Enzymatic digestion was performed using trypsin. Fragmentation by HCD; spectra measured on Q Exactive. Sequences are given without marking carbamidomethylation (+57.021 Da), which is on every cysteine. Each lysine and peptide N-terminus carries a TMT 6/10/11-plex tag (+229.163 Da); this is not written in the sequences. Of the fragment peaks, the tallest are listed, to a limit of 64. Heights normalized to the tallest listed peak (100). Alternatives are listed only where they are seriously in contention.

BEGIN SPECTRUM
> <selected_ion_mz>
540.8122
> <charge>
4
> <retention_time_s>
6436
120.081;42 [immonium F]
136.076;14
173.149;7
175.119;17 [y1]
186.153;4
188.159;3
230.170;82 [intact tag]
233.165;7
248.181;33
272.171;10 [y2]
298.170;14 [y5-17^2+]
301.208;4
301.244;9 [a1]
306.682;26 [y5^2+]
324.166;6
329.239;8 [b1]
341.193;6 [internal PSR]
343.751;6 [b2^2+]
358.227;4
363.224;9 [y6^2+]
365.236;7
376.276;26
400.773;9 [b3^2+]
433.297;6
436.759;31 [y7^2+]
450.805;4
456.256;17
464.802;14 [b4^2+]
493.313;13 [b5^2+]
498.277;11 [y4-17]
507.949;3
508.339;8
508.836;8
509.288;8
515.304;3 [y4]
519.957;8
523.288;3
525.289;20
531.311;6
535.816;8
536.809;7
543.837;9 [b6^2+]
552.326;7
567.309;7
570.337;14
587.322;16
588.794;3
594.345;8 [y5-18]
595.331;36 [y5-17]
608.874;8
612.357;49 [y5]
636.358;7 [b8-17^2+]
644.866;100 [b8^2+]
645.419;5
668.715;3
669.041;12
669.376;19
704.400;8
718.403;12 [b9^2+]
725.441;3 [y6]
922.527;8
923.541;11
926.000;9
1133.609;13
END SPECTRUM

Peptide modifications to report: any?
No modification to report.

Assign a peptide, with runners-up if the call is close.
VKNQGTSDFLPSRPR
How sure: near certain, 99%

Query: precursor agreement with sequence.
Calculated m/z: 540.8127; error: -0.9 ppm.

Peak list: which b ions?
b1, b2, b3, b4, b5, b6, b8 and b9.